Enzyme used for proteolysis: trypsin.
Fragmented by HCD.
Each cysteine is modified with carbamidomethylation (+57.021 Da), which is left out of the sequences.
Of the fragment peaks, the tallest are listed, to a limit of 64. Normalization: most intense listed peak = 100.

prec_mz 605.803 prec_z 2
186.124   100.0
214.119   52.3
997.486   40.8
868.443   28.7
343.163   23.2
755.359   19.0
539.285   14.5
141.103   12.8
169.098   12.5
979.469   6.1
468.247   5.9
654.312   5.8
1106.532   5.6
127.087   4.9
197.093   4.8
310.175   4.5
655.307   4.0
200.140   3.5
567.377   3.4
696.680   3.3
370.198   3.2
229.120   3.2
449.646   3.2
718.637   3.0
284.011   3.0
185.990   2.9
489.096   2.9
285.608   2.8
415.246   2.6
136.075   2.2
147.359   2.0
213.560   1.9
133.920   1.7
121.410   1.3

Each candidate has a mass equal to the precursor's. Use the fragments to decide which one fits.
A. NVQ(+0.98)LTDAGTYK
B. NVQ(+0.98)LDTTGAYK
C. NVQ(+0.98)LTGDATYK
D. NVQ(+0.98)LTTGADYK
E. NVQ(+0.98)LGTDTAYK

The answer is A. How many b and y ions does each candidate match? 9 for A, 7 for B, 7 for C, 7 for D and 6 for E.

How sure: confident, 99%
Ion assignments: Imm-Y at 136.075 | a(2) at 186.124 | b(2)-NH3 at 197.093 | b(2) at 214.119 | int VQ(+0.98) at 229.120 | y(2) at 310.175 | b(3) at 343.163 | y(4) at 468.247 | y(5) at 539.285 | y(6) at 654.312 | y(7) at 755.359 | y(8) at 868.443 | y(9)-H2O at 979.469 | y(9) at 997.486